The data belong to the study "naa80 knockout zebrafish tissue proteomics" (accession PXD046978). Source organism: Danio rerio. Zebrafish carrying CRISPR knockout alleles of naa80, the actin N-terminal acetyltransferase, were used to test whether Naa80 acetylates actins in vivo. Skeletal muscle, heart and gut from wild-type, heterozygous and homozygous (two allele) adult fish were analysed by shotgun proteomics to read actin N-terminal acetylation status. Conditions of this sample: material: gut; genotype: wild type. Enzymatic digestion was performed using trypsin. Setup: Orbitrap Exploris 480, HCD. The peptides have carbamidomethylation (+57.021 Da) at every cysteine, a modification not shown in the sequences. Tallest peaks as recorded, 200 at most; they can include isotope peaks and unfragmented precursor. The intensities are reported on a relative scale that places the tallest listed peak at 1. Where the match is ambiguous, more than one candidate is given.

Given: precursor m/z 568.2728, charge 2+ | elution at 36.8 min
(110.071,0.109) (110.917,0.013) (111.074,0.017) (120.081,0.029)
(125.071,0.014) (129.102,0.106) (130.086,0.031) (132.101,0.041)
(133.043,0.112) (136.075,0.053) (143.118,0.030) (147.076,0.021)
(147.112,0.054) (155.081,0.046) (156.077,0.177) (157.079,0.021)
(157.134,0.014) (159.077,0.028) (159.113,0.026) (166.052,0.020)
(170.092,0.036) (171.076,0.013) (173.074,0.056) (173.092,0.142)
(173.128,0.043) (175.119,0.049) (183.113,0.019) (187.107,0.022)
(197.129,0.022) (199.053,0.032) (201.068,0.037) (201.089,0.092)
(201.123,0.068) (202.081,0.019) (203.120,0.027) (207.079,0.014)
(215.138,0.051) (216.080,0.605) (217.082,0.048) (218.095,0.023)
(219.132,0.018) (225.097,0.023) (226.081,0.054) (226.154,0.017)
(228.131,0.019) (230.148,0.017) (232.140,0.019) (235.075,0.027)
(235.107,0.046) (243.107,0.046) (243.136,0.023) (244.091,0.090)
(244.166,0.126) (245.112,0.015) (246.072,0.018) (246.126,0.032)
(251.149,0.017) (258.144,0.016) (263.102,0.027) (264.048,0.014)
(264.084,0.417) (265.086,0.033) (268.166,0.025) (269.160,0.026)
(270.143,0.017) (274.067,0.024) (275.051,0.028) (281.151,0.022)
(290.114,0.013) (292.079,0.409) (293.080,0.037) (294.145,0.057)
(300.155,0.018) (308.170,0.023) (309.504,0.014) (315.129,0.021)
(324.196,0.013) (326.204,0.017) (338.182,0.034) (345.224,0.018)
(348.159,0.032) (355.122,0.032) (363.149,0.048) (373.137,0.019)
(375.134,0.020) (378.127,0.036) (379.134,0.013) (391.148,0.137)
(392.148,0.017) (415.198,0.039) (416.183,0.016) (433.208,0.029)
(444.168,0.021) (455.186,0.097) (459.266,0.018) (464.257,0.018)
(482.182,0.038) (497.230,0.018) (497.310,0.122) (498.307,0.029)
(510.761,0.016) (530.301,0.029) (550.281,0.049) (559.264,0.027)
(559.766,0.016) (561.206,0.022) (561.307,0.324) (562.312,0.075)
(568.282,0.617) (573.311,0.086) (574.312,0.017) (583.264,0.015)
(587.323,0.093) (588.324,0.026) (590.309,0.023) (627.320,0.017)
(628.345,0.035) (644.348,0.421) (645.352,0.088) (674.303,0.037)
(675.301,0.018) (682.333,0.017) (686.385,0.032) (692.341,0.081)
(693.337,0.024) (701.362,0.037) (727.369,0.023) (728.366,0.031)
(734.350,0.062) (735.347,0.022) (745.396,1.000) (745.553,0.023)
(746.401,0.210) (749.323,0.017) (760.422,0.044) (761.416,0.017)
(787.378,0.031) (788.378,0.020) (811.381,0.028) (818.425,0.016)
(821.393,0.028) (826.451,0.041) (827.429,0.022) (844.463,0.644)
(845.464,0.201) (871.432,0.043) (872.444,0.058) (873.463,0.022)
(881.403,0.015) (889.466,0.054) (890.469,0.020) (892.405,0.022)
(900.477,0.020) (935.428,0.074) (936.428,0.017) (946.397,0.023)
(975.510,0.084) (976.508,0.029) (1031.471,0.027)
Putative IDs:
1. CMVTGGANLGR [confident]
Mods: only the fixed ones
Elemental formula: C44H78N16O15S2
Theoretical neutral mass: 1134.5274 Da
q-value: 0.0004
Measured neutral mass: 1134.531 Da
Fragment annotation:
y1: 175.119
y2: 232.140
y3: 345.224
y4: 459.266
y5: 530.301
y6: 587.323
y7: 644.348
y8: 745.396
y9: 844.463
y10: 975.510
b2: 292.079
b3: 391.148
y7-NH3: 627.320
y8-NH3: 728.366
y9-H2O: 826.451
y9-NH3: 827.429
b2-H2O: 274.067
b3-H2O: 373.137
a1: 133.043
a2: 264.084
a3: 363.149
parent-H2O++: 559.264
internal TG: 159.077
internal VT-CO: 173.128
internal VT-H2O: 183.113
internal VT: 201.123
internal GAN: 243.107
internal VTG: 258.144
a2 isotope: 265.086
b2 isotope: 293.080
b3 isotope: 392.148
parent-H2O++ isotope: 559.766
y6 isotope: 588.324
y7 isotope: 645.352
y8 isotope: 746.401
y9 isotope: 845.464
y10 isotope: 976.508